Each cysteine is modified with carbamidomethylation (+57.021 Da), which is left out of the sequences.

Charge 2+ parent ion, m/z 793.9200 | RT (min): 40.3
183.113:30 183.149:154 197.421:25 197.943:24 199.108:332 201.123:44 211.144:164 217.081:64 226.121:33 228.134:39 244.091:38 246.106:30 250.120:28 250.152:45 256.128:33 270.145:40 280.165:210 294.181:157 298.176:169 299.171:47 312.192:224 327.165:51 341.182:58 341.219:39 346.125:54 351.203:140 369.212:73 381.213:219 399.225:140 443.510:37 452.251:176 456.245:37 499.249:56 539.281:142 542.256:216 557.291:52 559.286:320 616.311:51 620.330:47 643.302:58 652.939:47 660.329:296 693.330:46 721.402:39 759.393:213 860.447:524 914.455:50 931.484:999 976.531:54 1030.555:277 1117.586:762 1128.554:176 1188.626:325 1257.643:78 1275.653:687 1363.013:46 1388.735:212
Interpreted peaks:
- 559.286: y5
- 660.329: y6 +T
- 759.393: y7 +V
- 860.447: y8 +T
- 931.484: y9 +A
- 1030.555: y10 +V
- 1117.586: y11 +S
- 1188.626: y12 +A
- 1275.653: y13 +S
- 1388.735: y14 +L
- 199.108: b2 +TP
- 312.192: b3 +L
- 399.225: b4 +S
- 557.291: b6 +AS
- 542.256: y5-NH3
- 643.302: y6-NH3
- 914.455: y9-NH3
- 1257.643: y13-H2O
- 294.181: b3-H2O
- 381.213: b4-H2O
- 452.251: b5-H2O
- 539.281: b6-H2O
- 183.113: internal LS-H2O
- 183.149: internal PL-CO
- 201.123: internal LS
- 211.144: internal PL
- 217.081: internal SE
- 246.106: internal SAS
- 256.128: internal PAS
- 270.145: internal TPA
- 280.165: internal PLS-H2O
- 298.176: internal PLS
- 369.212: internal PLSA
- 456.245: internal PLSAS
First choice: TPLSASVATVTPASER (99%)
Elemental formula: C67H115N19O25
Calculated mass: 1585.8312 Da
Error: -3.6 ppm
Explained intensity: 86%
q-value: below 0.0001
Neutral mass: 1585.825 Da
Residues whose order the peaks leave open: T1-P2, P12-R16

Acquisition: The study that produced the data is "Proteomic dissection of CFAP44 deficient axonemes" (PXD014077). This sample is of Leishmania mexicana MHOM/GT/2001/U1103 origin. Recorded for this sample: strain: MHOM/GT/2001/U1103 Cas9 T7; material: flagellar skeletons (axonemes) of promastigotes; genotype: parental (Cas9 T7); extract: detergent- and salt-insoluble flagellar skeleton fraction. Enzyme: trypsin. Setup: Q Exactive, HCD.